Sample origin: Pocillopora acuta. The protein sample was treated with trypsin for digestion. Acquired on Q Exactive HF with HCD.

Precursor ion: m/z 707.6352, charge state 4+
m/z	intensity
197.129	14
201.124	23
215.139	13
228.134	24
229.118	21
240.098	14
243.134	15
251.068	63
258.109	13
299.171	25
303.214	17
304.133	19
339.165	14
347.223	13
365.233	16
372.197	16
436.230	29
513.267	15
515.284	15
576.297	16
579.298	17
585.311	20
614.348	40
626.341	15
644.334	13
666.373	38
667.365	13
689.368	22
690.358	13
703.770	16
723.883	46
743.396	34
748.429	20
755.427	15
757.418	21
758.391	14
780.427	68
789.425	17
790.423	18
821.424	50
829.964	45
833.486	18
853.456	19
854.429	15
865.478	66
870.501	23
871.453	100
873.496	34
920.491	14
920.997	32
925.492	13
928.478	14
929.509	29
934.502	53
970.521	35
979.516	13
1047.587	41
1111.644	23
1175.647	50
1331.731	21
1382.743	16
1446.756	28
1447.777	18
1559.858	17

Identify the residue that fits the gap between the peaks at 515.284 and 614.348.
The spacing of 99.064 matches valine (V), whose residue mass is 99.068.

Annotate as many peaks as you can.
201.124  internal EV-28
215.139  internal IE-28
228.134  internal QV
229.118  internal EV
240.098  internal EQ-18
243.134  internal IE
258.109  internal EQ
299.171  internal VQA
303.214  y2
372.197  b7^2+
436.230  b8^2+
515.284  b5
579.298  y4
585.311  b11^2+
614.348  b6
626.341  b12-17^2+
644.334  y5-64
666.373  y11^2+
723.883  y12^2+
743.396  b7
748.429  y13-64^2+
757.418  y6-64
780.427  y13^2+
821.424  y6
829.964  y14^2+
833.486  y15-64^2+
854.429  b8-17
865.478  y15^2+
870.501  y7-64
871.453  b8
920.997  y16-17^2+
929.509  y16^2+
934.502  y7
970.521  b9
1047.587  y8
1111.644  y9-64
1175.647  y9
1331.731  y11
1446.756  y12
1559.858  y13

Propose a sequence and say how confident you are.
LGKSEVEQVQAVIDGVQLLIEM[Oxidation]EKR
Confidence: 99%